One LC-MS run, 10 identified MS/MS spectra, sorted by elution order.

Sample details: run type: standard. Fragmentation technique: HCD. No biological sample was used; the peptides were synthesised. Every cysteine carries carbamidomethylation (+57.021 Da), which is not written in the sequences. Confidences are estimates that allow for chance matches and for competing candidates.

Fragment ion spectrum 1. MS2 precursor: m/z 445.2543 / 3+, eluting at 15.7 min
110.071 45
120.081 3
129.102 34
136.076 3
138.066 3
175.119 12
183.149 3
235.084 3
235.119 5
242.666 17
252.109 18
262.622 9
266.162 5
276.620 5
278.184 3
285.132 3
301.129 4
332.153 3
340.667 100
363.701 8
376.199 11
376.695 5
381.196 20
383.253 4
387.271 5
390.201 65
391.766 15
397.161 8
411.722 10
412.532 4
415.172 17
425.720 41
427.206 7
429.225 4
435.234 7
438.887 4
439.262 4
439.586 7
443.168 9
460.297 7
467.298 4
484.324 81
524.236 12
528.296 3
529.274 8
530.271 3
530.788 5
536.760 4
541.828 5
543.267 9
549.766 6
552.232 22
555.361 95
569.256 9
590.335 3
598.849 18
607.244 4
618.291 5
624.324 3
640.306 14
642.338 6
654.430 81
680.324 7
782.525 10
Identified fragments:
* 110.071 = imm H
* 136.076 = imm Y
* 175.119 = y1
* 235.084 = b2-NH3
* 242.666 = y4²⁺
* 252.109 = b2
* 266.162 = int. HK
* 276.620 = b4²⁺
* 278.184 = y5²⁺
* 301.129 = int. YH
* 332.153 = b5-NH3²⁺
* 340.667 = b5²⁺
* 381.196 = b6-H2O²⁺
* 383.253 = y7-NH3²⁺
* 387.271 = y3
* 390.201 = b6²⁺
* 391.766 = y7²⁺
* 397.161 = b3-H2O
* 415.172 = b3
* 425.720 = b7²⁺
* 429.225 = int. YHK
* 460.297 = y8²⁺
* 467.298 = y4-NH3
* 484.324 = y4
* 524.236 = a4
* 528.296 = int. YHKV
* 530.788 = b9²⁺
* 541.828 = y9²⁺
* 543.267 = int. NYHK
* 552.232 = b4
* 555.361 = y5
* 590.335 = y10-NH3²⁺
* 598.849 = y10²⁺
* 654.430 = y6
* 680.324 = b5
* 782.525 = y7
Rank 1: HNYHKVAPLVR
Match confidence: high
Precursor error: -0.3 ppm; Share of listed intensity explained: 79%; Bond coverage: 10 of 10

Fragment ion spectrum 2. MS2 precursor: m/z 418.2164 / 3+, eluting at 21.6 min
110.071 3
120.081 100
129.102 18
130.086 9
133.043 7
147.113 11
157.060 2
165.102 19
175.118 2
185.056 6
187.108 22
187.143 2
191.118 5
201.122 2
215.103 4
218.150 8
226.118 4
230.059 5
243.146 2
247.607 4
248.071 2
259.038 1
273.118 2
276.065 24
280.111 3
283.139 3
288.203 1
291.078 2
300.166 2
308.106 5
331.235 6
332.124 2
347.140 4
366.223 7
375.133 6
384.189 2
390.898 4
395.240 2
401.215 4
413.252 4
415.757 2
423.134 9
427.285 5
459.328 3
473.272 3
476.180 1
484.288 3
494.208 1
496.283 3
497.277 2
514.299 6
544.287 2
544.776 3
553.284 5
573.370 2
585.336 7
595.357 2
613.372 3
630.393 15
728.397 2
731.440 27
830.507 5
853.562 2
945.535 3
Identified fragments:
* 120.081 = imm F
* 129.102 = y1-H2O
* 130.086 = y1-NH3
* 133.043 = imm C(cam)
* 147.113 = y1
* 187.108 = int. DV-CO
* 201.122 = y2-NH3
* 215.103 = int. DV
* 218.150 = y2
* 243.146 = int. NK
* 248.071 = int. CD-CO
* 273.118 = int. TGN
* 276.065 = int. CD
* 280.111 = a2
* 300.166 = int. GNK
* 308.106 = b2
* 331.235 = y3
* 366.223 = y7²⁺
* 375.133 = int. CDV
* 401.215 = int. TGNK
* 413.252 = int. GNKL
* 415.757 = y8²⁺
* 423.134 = b3
* 459.328 = y4
* 473.272 = y9²⁺
* 476.180 = int. CDVT
* 544.287 = y10-H2O²⁺
* 544.776 = y10-NH3²⁺
* 553.284 = y10²⁺
* 573.370 = y5
* 613.372 = y6-NH3
* 630.393 = y6
* 731.440 = y7
* 830.507 = y8
* 945.535 = y9
Rank 1: FCDVTGNKLAK
Match confidence: high
Precursor error: -0.6 ppm; Share of listed intensity explained: 76%; Bond coverage: 10 of 10

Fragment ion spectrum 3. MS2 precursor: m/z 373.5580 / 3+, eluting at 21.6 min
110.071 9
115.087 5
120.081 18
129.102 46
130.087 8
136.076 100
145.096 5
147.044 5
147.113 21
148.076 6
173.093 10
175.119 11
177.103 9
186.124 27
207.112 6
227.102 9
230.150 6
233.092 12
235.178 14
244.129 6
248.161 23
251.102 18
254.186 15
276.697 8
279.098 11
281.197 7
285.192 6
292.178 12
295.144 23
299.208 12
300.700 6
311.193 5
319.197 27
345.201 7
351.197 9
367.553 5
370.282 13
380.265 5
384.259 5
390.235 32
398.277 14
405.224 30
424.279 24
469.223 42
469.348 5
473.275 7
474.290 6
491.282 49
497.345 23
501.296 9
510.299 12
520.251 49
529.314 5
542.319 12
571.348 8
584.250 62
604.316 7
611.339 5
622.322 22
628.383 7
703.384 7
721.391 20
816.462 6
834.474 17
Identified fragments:
* 129.102 = a2
* 130.087 = y1-NH3
* 147.113 = y1
* 230.150 = y2-H2O
* 244.129 = int. TAA
* 248.161 = y2
* 285.192 = b3
* 299.208 = int. GKI
* 319.197 = y3
* 367.553 = p-H2O³⁺
* 370.282 = a4
* 380.265 = b4-H2O
* 390.235 = y4
* 398.277 = b4
* 469.348 = a5
* 473.275 = y5-H2O
* 491.282 = y5
* 497.345 = b5
* 501.296 = y10-H2O²⁺
* 510.299 = y10²⁺
* 604.316 = y6-H2O
* 622.322 = y6
* 628.383 = b6
* 703.384 = y7-H2O
* 721.391 = y7
* 816.462 = y8-H2O
* 834.474 = y8
Rank 1: VGKIVMTAATK
Match confidence: high
Precursor error: -0.7 ppm; Share of listed intensity explained: 40%; Bond coverage: 9 of 10

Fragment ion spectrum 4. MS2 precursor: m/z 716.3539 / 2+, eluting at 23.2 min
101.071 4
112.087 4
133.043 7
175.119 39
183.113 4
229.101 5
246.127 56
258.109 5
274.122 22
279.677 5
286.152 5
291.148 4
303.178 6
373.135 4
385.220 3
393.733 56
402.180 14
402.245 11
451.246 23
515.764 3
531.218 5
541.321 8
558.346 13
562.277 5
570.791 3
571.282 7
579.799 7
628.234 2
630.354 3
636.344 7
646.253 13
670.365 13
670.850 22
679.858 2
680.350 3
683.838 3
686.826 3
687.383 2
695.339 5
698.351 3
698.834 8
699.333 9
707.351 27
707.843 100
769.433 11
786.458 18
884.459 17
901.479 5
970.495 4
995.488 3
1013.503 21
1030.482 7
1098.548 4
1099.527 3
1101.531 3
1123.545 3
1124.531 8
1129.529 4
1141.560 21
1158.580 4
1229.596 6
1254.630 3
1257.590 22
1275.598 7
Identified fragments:
* 101.071 = imm Q
* 112.087 = imm R-NH3
* 133.043 = a1
* 175.119 = y1
* 246.127 = a2
* 258.109 = int. QE
* 274.122 = b2
* 286.152 = y2-NH3
* 303.178 = y2
* 373.135 = int. QED
* 385.220 = y3-NH3
* 393.733 = y6²⁺
* 402.180 = b3
* 402.245 = y3
* 451.246 = y7²⁺
* 515.764 = y8²⁺
* 531.218 = b4
* 541.321 = y4-NH3
* 558.346 = y4
* 570.791 = y9-H2O²⁺
* 571.282 = y9-NH3²⁺
* 579.799 = y9²⁺
* 628.234 = b5-H2O
* 636.344 = y10²⁺
* 646.253 = b5
* 670.365 = y5-NH3
* 687.383 = y5
* 707.351 = p-H2O²⁺
* 707.843 = p-NH3²⁺
* 769.433 = y6-NH3
* 786.458 = y6
* 884.459 = y7-NH3
* 901.479 = y7
* 1013.503 = y8-NH3
* 1101.531 = a9
* 1129.529 = b9
* 1141.560 = y9-NH3
* 1158.580 = y9
* 1229.596 = a10
* 1257.590 = b10
Rank 1: CLQEDVERVQR
Match confidence: high
Precursor error: -0.3 ppm; Share of listed intensity explained: 82%; Bond coverage: 10 of 10

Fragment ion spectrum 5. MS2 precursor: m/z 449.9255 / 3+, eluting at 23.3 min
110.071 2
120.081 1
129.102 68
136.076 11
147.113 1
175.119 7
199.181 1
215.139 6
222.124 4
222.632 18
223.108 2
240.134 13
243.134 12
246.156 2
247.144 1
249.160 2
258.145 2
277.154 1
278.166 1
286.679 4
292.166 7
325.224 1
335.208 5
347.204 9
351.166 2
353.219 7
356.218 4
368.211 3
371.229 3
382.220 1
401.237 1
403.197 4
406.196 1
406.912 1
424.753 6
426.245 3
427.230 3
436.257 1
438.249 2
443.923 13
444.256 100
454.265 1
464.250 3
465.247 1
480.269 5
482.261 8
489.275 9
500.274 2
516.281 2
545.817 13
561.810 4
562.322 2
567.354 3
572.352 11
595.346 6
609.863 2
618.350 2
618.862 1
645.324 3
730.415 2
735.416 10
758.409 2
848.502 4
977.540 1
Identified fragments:
* 136.076 = imm Y
* 175.119 = y1
* 215.139 = int. LE-CO
* 222.632 = y4²⁺
* 240.134 = b2-H2O
* 243.134 = int. LE
* 246.156 = y2
* 249.160 = int. IY-CO
* 258.145 = b2
* 277.154 = int. IY
* 278.166 = y5-NH3²⁺
* 286.679 = y5²⁺
* 292.166 = int. YK
* 347.204 = y3
* 353.219 = b3-H2O
* 356.218 = int. LEI
* 368.211 = y6²⁺
* 371.229 = b3
* 406.196 = int. EIY
* 406.912 = y10³⁺
* 424.753 = y7²⁺
* 426.245 = y4-H2O
* 427.230 = y4-NH3
* 443.923 = p-H2O³⁺
* 444.256 = y4
* 480.269 = y8-H2O²⁺
* 482.261 = b4-H2O
* 489.275 = y8²⁺
* 500.274 = b4
* 545.817 = y9²⁺
* 572.352 = y5
* 595.346 = b5-H2O
* 609.863 = y10²⁺
* 735.416 = y6
* 758.409 = b6-H2O
* 848.502 = y7
* 977.540 = y8
Rank 1: EKLEIYKPTAR
Match confidence: high
Precursor error: -0.8 ppm; Share of listed intensity explained: 72%; Bond coverage: 10 of 10

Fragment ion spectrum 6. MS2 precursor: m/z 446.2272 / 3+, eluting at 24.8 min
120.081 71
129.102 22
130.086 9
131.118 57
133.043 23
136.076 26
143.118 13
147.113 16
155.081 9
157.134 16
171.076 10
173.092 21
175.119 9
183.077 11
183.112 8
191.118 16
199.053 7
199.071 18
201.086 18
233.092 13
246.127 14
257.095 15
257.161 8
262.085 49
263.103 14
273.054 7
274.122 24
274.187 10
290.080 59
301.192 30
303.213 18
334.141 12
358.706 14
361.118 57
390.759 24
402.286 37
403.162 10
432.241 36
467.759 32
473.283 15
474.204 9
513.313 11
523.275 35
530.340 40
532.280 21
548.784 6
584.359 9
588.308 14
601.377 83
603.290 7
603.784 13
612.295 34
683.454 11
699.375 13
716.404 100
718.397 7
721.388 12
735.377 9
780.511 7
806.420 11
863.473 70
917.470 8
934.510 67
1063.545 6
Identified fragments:
* 120.081 = imm F
* 129.102 = y1-H2O
* 130.086 = y1-NH3
* 133.043 = imm C(cam)
* 147.113 = y1
* 173.092 = int. EA-CO
* 183.077 = int. EA-H2O
* 201.086 = int. EA
* 246.127 = a2
* 257.161 = y4-NH3²⁺
* 262.085 = int. CE-CO
* 263.103 = int. FD
* 274.122 = b2
* 290.080 = int. CE
* 301.192 = y5²⁺
* 303.213 = y2
* 334.141 = int. AFD
* 358.706 = y6²⁺
* 361.118 = int. CEA
* 402.286 = y3
* 403.162 = b3
* 432.241 = y7²⁺
* 467.759 = y8²⁺
* 474.204 = b4
* 513.313 = y4-NH3
* 523.275 = y9-H2O²⁺
* 530.340 = y4
* 532.280 = y9²⁺
* 601.377 = y5
* 603.290 = y10-H2O²⁺
* 603.784 = y10-NH3²⁺
* 612.295 = y10²⁺
* 699.375 = y6-NH3
* 716.404 = y6
* 863.473 = y7
* 934.510 = y8
* 1063.545 = y9
Rank 1: LCEAFDAQVRK
Match confidence: high
Precursor error: -0.6 ppm; Share of listed intensity explained: 75%; Bond coverage: 10 of 10

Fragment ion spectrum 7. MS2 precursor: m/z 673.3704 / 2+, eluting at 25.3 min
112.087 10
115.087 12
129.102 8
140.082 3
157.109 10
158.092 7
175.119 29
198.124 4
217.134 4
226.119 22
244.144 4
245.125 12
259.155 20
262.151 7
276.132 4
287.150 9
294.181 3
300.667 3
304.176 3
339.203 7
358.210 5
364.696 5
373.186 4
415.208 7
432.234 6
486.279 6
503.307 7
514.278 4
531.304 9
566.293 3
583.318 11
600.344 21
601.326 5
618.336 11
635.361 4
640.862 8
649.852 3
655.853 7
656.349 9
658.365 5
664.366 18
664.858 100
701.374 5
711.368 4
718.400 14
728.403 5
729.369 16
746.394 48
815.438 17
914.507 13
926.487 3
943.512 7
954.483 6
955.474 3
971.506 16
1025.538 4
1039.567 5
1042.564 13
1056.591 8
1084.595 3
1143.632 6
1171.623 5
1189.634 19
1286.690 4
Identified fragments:
* 112.087 = imm R-NH3
* 157.109 = y1-H2O
* 158.092 = y1-NH3
* 175.119 = y1
* 198.124 = int. QP-CO
* 226.119 = int. QP
* 244.144 = y2-H2O
* 245.125 = y2-NH3
* 262.151 = y2
* 276.132 = int. FQ
* 287.150 = b2-NH3
* 300.667 = b5-H2O²⁺
* 304.176 = b2
* 339.203 = int. PQI
* 358.210 = y3-NH3
* 364.696 = b6-H2O²⁺
* 415.208 = b3-NH3
* 432.234 = b3
* 503.307 = a4
* 514.278 = b4-NH3
* 531.304 = b4
* 583.318 = y5-NH3
* 600.344 = y5
* 618.336 = b5
* 664.366 = p-H2O²⁺
* 664.858 = p-NH3²⁺
* 718.400 = a6
* 728.403 = y6
* 729.369 = b6-NH3
* 746.394 = b6
* 815.438 = y7
* 914.507 = y8
* 943.512 = a8
* 954.483 = b8-NH3
* 971.506 = b8
* 1025.538 = y9-NH3
* 1042.564 = y9
* 1056.591 = a9
* 1084.595 = b9
* 1143.632 = a10
* 1171.623 = b10
* 1189.634 = y10
Rank 1: RFQVSQPQISR
Match confidence: high
Precursor error: +0.0 ppm; Share of listed intensity explained: 81%; Bond coverage: 9 of 10

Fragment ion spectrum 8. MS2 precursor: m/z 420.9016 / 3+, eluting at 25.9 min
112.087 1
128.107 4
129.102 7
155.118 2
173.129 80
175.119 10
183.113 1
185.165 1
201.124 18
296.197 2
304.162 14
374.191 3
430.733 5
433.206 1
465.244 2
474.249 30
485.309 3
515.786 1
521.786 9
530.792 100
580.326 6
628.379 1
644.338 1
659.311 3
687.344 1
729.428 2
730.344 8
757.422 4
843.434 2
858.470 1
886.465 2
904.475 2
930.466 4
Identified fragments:
* 112.087 = imm R-NH3
* 173.129 = a2
* 175.119 = y1
* 183.113 = b2-H2O
* 201.124 = b2
* 296.197 = b3-H2O
* 304.162 = y2
* 374.191 = y6²⁺
* 430.733 = y7²⁺
* 433.206 = y3
* 465.244 = y8-H2O²⁺
* 474.249 = y8²⁺
* 521.786 = y9-H2O²⁺
* 530.792 = y9²⁺
* 580.326 = y10²⁺
* 659.311 = y5-NH3
* 730.344 = y6-NH3
* 843.434 = y7-NH3
* 930.466 = y8-NH3
Rank 1: TVLSIASREER
Match confidence: high
Precursor error: -0.3 ppm; Share of listed intensity explained: 90%; Bond coverage: 8 of 10

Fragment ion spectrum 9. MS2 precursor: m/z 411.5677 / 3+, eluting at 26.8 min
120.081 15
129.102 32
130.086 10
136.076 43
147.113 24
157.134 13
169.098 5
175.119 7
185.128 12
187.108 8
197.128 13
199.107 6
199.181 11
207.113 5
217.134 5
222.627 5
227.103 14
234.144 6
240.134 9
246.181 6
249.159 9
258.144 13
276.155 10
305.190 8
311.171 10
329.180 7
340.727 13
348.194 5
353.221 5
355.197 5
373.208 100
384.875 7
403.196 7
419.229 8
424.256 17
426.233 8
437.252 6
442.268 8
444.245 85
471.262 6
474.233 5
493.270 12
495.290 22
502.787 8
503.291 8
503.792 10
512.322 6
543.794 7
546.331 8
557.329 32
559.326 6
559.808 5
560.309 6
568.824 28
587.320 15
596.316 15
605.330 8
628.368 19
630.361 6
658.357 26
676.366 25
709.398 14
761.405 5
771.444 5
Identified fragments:
* 129.102 = y1-H2O
* 130.086 = y1-NH3
* 136.076 = imm Y
* 147.113 = y1
* 157.134 = int. LA-CO
* 169.098 = int. AP
* 185.128 = int. LA
* 187.108 = y3²⁺
* 199.107 = int. PE-CO
* 222.627 = y4²⁺
* 227.103 = int. PE
* 240.134 = b2-H2O
* 258.144 = b2
* 276.155 = y2
* 348.194 = int. LAY
* 353.221 = b3-H2O
* 355.197 = y3-H2O
* 373.208 = y3
* 419.229 = int. LAYA
* 424.256 = b4-H2O
* 426.233 = y4-H2O
* 442.268 = b4
* 444.245 = y4
* 543.794 = b10²⁺
* 557.329 = y5
* 587.320 = b5-H2O
* 605.330 = b5
* 628.368 = y6
* 658.357 = b6-H2O
* 676.366 = b6
* 771.444 = b7-H2O
Rank 1: EKLAYAIAPEK
Match confidence: high
Precursor error: +0.0 ppm; Share of listed intensity explained: 66%; Bond coverage: 8 of 10

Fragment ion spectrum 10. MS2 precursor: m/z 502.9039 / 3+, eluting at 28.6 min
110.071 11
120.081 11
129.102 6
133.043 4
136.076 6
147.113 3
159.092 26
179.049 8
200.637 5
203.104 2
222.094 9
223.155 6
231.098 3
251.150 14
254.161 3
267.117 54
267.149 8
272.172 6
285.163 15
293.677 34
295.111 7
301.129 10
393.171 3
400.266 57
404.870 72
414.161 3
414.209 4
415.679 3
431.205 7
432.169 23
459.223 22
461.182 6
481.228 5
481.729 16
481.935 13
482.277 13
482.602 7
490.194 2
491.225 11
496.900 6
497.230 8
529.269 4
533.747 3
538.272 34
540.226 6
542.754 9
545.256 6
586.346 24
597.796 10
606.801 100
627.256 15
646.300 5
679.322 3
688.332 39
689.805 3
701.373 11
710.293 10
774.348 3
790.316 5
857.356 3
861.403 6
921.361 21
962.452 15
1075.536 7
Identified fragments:
* 110.071 = imm H
* 129.102 = y1-H2O
* 133.043 = imm C(cam)
* 136.076 = imm Y
* 147.113 = y1
* 159.092 = imm W
* 200.637 = y3²⁺
* 223.155 = int. HL-CO
* 251.150 = int. HL
* 254.161 = int. PR
* 267.117 = a2
* 285.163 = y4-NH3²⁺
* 293.677 = y4²⁺
* 295.111 = b2
* 301.129 = int. YH
* 400.266 = y3
* 404.870 = y9³⁺
* 414.161 = b3-H2O
* 431.205 = y6²⁺
* 432.169 = b3
* 459.223 = y10³⁺
* 461.182 = b7²⁺
* 481.729 = y7²⁺
* 490.194 = int. LTCD
* 496.900 = p-H2O³⁺
* 497.230 = p-NH3³⁺
* 529.269 = y8-H2O²⁺
* 538.272 = y8²⁺
* 545.256 = b4
* 586.346 = y4
* 597.796 = y9-H2O²⁺
* 606.801 = y9²⁺
* 646.300 = b5
* 679.322 = y10-H2O²⁺
* 688.332 = y10²⁺
* 701.373 = y5
* 861.403 = y6
* 921.361 = b7
* 962.452 = y7
* 1075.536 = y8
Rank 1: MYHLTCDWPRK
Match confidence: high
Precursor error: -0.6 ppm; Share of listed intensity explained: 82%; Bond coverage: 9 of 10